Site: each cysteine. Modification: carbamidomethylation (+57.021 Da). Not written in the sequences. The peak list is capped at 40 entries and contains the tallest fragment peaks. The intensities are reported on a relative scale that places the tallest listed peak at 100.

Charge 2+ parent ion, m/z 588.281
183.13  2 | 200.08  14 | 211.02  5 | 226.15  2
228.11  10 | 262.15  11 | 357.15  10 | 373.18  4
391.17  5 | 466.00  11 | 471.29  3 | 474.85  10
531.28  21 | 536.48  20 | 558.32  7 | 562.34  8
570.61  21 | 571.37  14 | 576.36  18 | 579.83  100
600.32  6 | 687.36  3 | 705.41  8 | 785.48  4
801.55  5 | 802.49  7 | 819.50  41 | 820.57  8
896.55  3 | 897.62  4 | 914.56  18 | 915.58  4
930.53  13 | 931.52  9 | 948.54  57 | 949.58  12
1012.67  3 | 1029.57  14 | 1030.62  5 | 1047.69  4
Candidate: NLENEGKEDK
Certainty: confident
Modified residues: none | Elemental formula: C47H78N14O21 | Monoisotopic mass: 1174.5466 Da | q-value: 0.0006 | Protein's organism: Staphylococcus aureus | Precursor neutral mass: 1174.547 Da | Order taken from the database: G6-K7
Labelled peaks: 200.08 is a2, 211.02 is b2-NH3, 228.11 is b2, 262.15 is y2, 357.15 is b3, 373.18 is y3-H2O, 391.17 is y3, 466.00 is y8-H2O++, 471.29 is b4, 474.85 is y8++, 531.28 is y9++, 558.32 is y5-H2O, 576.36 is y5, 600.32 is b5, 687.36 is y6-H2O, 705.41 is y6, 785.48 is b7, 801.55 is y7-H2O, 802.49 is y7-NH3, 819.50 is y7, 820.57 is y7 isotope, 896.55 is b8-H2O, 897.62 is b8-NH3, 914.56 is b8, 915.58 is b8 isotope, 930.53 is y8-H2O, 931.52 is y8-H2O isotope, 948.54 is y8, 949.58 is y8 isotope, 1012.67 is b9-NH3, 1029.57 is b9, 1030.62 is b9 isotope

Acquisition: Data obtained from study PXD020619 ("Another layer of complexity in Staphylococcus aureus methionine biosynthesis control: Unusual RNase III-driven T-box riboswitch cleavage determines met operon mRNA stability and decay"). Source organism: Staphylococcus aureus subsp. aureus str. Newman. Recorded for this sample: strain: Newman; material: cells; medium: chemically defined medium without methionine; treatment: methionine addition after methionine deprivation; dose: 10 mM methionine. Enzymatic digestion was performed using trypsin. Fragment tolerance: 0.5 m/z.